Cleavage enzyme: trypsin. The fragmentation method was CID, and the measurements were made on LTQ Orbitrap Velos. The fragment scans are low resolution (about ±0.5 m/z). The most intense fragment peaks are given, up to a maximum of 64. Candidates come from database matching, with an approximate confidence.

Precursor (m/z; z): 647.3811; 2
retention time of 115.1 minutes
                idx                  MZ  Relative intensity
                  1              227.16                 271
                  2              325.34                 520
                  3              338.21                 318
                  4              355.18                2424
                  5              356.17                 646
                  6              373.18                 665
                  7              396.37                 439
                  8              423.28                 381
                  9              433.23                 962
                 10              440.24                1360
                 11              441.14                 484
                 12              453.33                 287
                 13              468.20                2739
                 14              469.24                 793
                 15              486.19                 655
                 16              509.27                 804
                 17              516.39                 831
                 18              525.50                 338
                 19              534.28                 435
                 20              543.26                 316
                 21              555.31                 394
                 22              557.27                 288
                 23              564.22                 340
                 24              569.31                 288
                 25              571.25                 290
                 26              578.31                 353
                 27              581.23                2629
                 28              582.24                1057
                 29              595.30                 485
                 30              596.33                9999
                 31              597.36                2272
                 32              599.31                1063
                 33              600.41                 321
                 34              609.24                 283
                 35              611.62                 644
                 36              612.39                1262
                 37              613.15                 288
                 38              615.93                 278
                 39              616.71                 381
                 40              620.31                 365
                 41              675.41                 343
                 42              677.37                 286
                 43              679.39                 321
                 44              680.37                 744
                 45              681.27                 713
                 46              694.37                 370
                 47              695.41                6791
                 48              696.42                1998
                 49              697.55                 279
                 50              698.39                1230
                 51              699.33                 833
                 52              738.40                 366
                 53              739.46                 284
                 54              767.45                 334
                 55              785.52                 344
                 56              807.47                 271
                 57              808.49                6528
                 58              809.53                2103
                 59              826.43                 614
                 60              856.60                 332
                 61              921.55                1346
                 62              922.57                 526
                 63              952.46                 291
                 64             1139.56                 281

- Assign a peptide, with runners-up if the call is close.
  1) EDQILVSLAGLK(+8): 99%

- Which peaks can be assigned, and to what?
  {"227.16": "b(2)-H2O", "325.34": "y(3)", "355.18": "b(3)-H2O", "373.18": "b(3)", "468.20": "b(4)-H2O", "486.19": "b(4)", "509.27": "y(5)", "516.39": "y(10)-H2O^2+", "571.25": "a(5)", "578.31": "y(6)-H2O", "581.23": "b(5)-H2O", "596.33": "y(6)", "597.36": "y(6) iso1", "599.31": "b(5)", "600.41": "b(5) iso1", "677.37": "y(7)-H2O", "680.37": "b(6)-H2O", "695.41": "y(7)", "696.42": "y(7) iso1", "698.39": "b(6)", "767.45": "b(7)-H2O", "808.49": "y(8)", "809.53": "y(8) iso1", "921.55": "y(9)", "922.57": "y(9) iso1", "952.46": "b(9)-NH3", "1139.56": "b(11)"}

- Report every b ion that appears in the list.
  b3, b4, b5, b6 and b11.

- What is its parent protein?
  TBC1 domain family member 5 (TBC1D5, Q92609), residues 632 to 643.

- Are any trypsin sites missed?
  Missed cleavages: none.

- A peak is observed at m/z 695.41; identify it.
  m/z 695.41 represents y(7), namely the last 7 residues (VSLAGLK), charge 1+.